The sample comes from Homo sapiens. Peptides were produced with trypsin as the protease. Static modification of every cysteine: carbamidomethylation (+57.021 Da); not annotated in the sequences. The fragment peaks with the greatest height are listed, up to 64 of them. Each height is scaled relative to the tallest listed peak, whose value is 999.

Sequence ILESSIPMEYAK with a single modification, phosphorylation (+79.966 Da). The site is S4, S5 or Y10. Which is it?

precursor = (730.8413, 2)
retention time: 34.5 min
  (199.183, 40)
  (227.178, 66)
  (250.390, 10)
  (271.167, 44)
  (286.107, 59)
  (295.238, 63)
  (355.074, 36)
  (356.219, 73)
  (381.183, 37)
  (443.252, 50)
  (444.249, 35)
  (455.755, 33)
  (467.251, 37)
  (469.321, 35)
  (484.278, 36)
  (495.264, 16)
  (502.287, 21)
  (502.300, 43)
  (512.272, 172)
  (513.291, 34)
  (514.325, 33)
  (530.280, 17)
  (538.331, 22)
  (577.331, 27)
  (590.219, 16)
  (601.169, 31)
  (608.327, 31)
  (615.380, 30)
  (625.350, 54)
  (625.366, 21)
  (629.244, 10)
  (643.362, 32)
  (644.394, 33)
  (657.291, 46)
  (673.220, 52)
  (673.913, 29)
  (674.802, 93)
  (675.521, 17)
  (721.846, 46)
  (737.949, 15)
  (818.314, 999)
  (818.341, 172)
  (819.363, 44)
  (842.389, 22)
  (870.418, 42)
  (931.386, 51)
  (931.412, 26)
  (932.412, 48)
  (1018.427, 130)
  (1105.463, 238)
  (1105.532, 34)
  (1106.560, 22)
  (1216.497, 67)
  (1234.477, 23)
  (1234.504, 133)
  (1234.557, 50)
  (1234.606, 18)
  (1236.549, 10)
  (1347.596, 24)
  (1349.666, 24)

Modification at Y10 explains b6+ at 643.362, y6+ at 818.314 and y7+ at 931.412; modification at S5 does not. Looking at b4+ at 443.252, y6+ at 818.314 and y8+ at 1018.427, the match is with Y10, not with S4. Site: Y10. Peptide: ILESSIPMEY(+79.97)AK.

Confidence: confident, 99%
Annotation:
  199.183 a2+
  227.178 b2+
  356.219 b3+
  443.252 b4+
  502.287 a5+
  512.272 b5-H2O+
  530.280 b5+
  590.219 y4+
  601.169 int PMEY(+79.97)
  625.350 b6-H2O+
  643.362 b6+
  721.846 parent-H2O++
  818.314 y6+
  931.412 y7+
  1018.427 y8+
  1105.463 y9+
  1216.497 y10-H2O+
  1234.504 y10+
  1347.596 y11+